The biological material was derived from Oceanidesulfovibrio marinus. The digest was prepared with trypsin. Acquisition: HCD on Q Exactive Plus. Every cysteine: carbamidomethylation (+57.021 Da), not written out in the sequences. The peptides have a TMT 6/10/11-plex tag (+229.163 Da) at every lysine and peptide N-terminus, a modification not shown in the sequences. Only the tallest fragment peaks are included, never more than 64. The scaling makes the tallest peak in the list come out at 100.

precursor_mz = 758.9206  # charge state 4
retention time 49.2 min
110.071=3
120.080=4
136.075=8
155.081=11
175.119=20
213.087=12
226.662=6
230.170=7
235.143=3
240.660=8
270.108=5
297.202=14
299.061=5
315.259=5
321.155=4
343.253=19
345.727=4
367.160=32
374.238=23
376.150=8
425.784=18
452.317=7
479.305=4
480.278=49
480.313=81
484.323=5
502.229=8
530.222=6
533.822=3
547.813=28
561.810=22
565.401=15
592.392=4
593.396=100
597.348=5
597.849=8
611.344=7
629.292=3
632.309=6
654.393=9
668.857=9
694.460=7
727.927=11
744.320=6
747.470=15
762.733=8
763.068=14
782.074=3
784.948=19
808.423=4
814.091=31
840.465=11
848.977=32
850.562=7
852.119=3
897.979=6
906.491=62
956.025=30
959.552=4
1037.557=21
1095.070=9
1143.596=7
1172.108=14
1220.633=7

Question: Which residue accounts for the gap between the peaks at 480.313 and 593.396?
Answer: A difference of 113.083 is observed; it matches leucine or isoleucine (L/I), residue mass 113.084.

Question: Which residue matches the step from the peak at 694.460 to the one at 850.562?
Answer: Taking the difference yields 156.102, in agreement with arginine (R), residue mass 156.101.

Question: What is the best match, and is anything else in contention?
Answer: LHLPGPDYVDQNFLQTDRPIPVIR
Estimated confidence: 99%

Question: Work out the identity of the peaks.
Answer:
m/z 110.071: immonium H
m/z 120.080: immonium F
m/z 136.075: immonium Y
m/z 155.081: PG internal
m/z 175.119: y1
m/z 213.087: PD internal
m/z 230.170: whole tag
m/z 240.660: b2++
m/z 270.108: GPD internal
m/z 297.202: b3++
m/z 315.259: a1
m/z 343.253: b1
m/z 345.727: b4++
m/z 367.160: PGPD internal
m/z 374.238: b5++
m/z 376.150: PDY internal
m/z 425.784: y7++
m/z 452.317: a2
m/z 480.278: b7++
m/z 480.313: b2
m/z 484.323: y4
m/z 530.222: PGPDY internal
m/z 533.822: y9++
m/z 561.810: b8++
m/z 565.401: a3
m/z 593.396: b3
m/z 597.849: y10++
m/z 611.344: b9++
m/z 629.292: PGPDYV internal
m/z 654.393: y11++
m/z 668.857: b10++
m/z 694.460: y6
m/z 727.927: y12++
m/z 747.470: b5
m/z 762.733: y19+++
m/z 763.068: y19+++ isotope
m/z 784.948: y13++
m/z 814.091: y21+++
m/z 840.465: y14-NH3++
m/z 848.977: y14++
m/z 850.562: y7
m/z 897.979: y15-NH3++
m/z 906.491: y15++
m/z 956.025: y16++
m/z 959.552: b7
m/z 1037.557: y17++
m/z 1095.070: y18++
m/z 1143.596: y19++
m/z 1172.108: y20++
m/z 1220.633: y21++